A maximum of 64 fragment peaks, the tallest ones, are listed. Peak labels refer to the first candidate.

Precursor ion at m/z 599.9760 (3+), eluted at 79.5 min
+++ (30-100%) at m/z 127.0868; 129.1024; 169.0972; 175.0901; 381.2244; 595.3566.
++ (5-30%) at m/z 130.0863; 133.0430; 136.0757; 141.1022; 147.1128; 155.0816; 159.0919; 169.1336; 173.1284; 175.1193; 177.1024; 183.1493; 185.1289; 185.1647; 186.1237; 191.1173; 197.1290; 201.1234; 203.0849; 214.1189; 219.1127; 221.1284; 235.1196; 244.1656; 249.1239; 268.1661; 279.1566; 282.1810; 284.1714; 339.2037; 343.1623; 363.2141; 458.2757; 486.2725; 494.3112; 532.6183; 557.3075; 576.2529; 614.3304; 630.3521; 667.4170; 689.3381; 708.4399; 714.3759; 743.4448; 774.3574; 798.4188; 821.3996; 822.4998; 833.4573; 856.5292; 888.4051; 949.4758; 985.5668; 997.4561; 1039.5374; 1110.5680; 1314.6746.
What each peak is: 129.1024: y1-H2O, 130.0863: y1-NH3, 133.0430: imm. C(cam), 147.1128: y1, 175.0901: a2, 191.1173: y3²⁺, 203.0849: b2, 282.1810: int PAL, 284.1714: y2, 339.2037: int PALG, 363.2141: y3-H2O, 381.2244: y3, 486.2725: int PALGF, 494.3112: y4, 532.6183: y15³⁺, 557.3075: int PALGFA, 595.3566: y5, 708.4399: y6, 714.3759: y13²⁺, 798.4188: y15²⁺, 1039.5374: y9, 1110.5680: y10
Plausible peptides:
  AMPALGFAGC(cam)NLTIPHK	firm
Theoretical neutral mass: 1796.9066 Da
Share of listed intensity explained: 45%
Backbone bonds with an ion: 10 of 16
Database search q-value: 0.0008
Neutral mass: 1796.906 Da

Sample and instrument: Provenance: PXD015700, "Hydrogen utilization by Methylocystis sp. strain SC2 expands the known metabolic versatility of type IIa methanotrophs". Sample from Methylocystis hydrogenophila. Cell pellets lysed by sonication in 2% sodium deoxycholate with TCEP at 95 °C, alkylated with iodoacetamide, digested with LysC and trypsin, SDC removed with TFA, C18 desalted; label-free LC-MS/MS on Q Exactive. Experimental condition: strain: SC2; material: cells. The proteins had been digested by trypsin. Source instrument: Q Exactive.